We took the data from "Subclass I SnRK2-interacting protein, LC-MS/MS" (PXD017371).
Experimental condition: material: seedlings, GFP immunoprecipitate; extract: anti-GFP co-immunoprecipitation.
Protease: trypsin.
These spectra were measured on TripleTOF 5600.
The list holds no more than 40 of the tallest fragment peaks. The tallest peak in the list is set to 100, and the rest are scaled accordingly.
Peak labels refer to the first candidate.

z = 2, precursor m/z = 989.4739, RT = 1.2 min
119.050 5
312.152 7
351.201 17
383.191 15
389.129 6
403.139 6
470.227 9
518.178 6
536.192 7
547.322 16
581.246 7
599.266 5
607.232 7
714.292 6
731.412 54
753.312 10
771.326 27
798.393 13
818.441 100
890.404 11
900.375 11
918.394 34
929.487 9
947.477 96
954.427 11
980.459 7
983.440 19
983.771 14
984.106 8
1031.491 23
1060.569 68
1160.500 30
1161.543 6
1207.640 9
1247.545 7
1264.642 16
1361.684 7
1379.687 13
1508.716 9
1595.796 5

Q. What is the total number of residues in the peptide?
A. Number of residues: 19.

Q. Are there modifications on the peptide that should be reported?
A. Yes, specifically cyclisation to pyroglutamate on the N-terminus.

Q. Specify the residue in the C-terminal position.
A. Lysine, symbol K.

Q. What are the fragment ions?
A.
351.201	y3
547.322	y5
731.412	y7
818.441	y8
947.477	y9
1060.569	y10
1207.640	y11
1264.642	y12
1379.687	y13
1508.716	y14
798.393	y15++
312.152	b3
383.191	b4
470.227	b5
599.266	b6
714.292	b7
771.326	b8
918.394	b9
1160.500	b11
1247.545	b12
929.487	y9-H2O
1361.684	y13-H2O
581.246	b6-H2O
753.312	b8-H2O
900.375	b9-H2O
980.459	parent-H2O++
389.129	SEDG internal

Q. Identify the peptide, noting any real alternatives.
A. [Gln->pyro-Glu]-QSLASEDGFIESPSPVGFK
Certainty: 99%
Other candidates: none found

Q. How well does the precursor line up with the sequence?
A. The m/z should be 989.4756 in theory, so the error is -1.8 ppm.

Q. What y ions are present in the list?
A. y3, y5, y7, y8, y9, y10, y11, y12, y13, y14 and y15.

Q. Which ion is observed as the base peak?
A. Ion: y8. m/z: 818.441. Corresponds to the last 8 residues (SPSPVGFK), charge 1+.

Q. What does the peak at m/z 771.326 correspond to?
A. Ion b8 is the peak at m/z 771.326: the first 8 residues (QSLASEDG), charge 1+.